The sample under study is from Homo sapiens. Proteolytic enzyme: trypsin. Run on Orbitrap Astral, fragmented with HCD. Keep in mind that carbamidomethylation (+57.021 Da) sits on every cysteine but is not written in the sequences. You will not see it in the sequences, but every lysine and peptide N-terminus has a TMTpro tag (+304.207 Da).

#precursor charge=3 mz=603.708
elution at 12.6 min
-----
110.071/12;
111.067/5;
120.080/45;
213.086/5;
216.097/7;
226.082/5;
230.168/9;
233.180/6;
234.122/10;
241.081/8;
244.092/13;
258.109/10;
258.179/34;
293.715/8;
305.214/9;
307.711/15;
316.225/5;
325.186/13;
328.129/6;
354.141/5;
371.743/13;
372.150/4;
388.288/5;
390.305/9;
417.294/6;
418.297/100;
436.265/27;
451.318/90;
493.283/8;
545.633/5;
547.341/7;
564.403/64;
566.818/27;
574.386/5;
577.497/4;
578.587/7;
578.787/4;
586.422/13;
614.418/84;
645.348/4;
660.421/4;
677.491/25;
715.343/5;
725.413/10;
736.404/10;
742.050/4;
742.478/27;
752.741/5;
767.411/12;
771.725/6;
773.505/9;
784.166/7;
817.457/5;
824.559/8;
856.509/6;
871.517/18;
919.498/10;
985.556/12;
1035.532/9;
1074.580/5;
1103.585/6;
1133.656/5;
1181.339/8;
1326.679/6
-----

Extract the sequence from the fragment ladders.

For precursor m/z 603.708 and charge 3+: neutral mass 1808.102 Da.

y series, read from the C-terminus, starting from water plus a proton (19.018):
y1 451.318: +432.300 = K(+304.21)
y2 564.403: +113.085 = L/I
y3 677.491: +113.088 = L/I
y4 824.559: +147.068 = F
The whole peptide (MH+) lies 984.55 above the last y ion, matching an unread stretch

b series read N-terminus first; origin at a proton (1.007):
b1 418.297: +417.290 = L/I with the terminal +304.21
b3 614.418: +196.121 = a gap, perhaps P + V
b4 742.478: +128.060 = Q
b5 871.517: +129.039 = E
b6 985.556: +114.039 = N

Partial sequence: L<gap 196.121>QENFLLK. L stands for leucine or isoleucine, which have the same mass.

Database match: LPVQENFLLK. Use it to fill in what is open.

PV accounts for the 196.121 gap (calc. 196.121).
The peptide's calculated mass is 1808.106 Da.

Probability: 99%
What each peak is:
451.318,y1
564.403,y2
677.491,y3
824.559,y4
418.297,b1
614.418,b3
742.478,b4
871.517,b5
985.556,b6
390.305,a1
586.422,a3
216.097,int EN-CO
226.082,int EN-H2O
244.092,int EN
258.109,int QE
325.186,int PVQ
354.141,int QEN-H2O
372.150,int QEN
715.343,int PVQENF
120.080,imm F
305.214,tag ion